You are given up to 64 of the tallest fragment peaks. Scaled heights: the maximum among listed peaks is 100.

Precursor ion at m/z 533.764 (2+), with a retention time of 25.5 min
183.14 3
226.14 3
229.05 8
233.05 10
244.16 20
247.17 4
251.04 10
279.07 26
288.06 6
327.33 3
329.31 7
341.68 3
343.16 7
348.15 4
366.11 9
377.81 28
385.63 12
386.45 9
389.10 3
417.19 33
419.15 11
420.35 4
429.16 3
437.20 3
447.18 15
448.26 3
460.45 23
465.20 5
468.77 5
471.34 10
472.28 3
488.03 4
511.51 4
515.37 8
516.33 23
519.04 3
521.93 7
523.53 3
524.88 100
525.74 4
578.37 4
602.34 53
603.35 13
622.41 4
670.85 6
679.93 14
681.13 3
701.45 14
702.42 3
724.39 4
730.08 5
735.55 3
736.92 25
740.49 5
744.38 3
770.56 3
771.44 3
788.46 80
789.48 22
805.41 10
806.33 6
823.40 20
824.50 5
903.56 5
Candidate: YDSVMQVPK
Posterior probability: 0.99
Close rivals: none found
Molecular formula: C47H75N11O15S; Calculated monoisotopic mass: 1065.5165 Da; Intensity explained: 58%; Source protein: Large ribosomal subunit protein uL5 (rplE, P12877); Precursor neutral mass: 1065.513 Da; Order taken from the database: P8-K9
Fragment matches:
mz,ion
226.14,y2-H2O
244.16,y2
251.04,a2
279.07,b2
343.16,y3
348.15,b3-H2O
366.11,b3
437.20,a4
447.18,b4-H2O
448.26,b4-H2O isotope
465.20,b4
471.34,y4
472.28,y4 isotope
524.88,parent-H2O 2+
602.34,y5
603.35,y5 isotope
701.45,y6
702.42,y6 isotope
724.39,b6
788.46,y7
789.48,y7 isotope
805.41,b7-H2O
823.40,b7
824.50,b7 isotope
903.56,y8

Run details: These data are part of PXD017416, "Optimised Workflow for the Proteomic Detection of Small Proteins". Sample from Bacillus subtilis subsp. subtilis str. 168. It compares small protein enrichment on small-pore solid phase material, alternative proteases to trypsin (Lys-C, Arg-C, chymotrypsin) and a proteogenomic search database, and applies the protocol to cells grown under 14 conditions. Recorded for this sample: strain: 168 trp+; material: cells (intracellular proteins); extract: Lys-C digest; method: LTQ Orbitrap Elite, CID. Enzyme: trypsin. Fragmented using CID. Fragment masses are of low resolution, good to about 0.5 m/z.